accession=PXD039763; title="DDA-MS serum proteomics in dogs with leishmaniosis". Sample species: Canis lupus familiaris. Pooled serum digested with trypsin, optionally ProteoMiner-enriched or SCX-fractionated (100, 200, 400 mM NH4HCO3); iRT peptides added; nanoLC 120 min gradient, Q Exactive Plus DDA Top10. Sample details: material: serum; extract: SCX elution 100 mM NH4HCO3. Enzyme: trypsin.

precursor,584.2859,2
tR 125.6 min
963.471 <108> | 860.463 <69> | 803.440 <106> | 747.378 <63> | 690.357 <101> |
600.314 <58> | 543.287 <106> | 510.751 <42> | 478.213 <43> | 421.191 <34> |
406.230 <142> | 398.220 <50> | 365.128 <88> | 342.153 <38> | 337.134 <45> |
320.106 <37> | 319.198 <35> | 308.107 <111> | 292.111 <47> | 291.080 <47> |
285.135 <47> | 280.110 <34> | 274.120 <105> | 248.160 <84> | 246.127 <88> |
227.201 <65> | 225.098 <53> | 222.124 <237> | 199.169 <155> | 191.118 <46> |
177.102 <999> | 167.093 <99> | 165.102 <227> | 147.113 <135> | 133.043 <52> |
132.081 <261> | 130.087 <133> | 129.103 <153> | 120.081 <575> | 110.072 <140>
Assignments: y1 +K = 147.113 | y2 +T = 248.160 | y3 +A = 319.198 | y4 +S = 406.230 | y5 +H[Carbamidomethyl] = 600.314 | y6 +F = 747.378 | y7 +L = 860.463 | y8++ +C[Carbamidomethyl] = 510.751 | b2 +FC[Carbamidomethyl] = 308.107 | b3 +L = 421.191 | y1-H2O = 129.103 | y1-NH3 = 130.087 | a2 = 280.110 | H immonium = 110.072 | F immonium = 120.081 | C(cam) immonium = 133.043
Ranking:
1. FC[Carbamidomethyl]LFH[Carbamidomethyl]SATK (confidence 40%)
2. [Carbamidomethyl]-FC[Carbamidomethyl]LFHSATK (confidence 30%)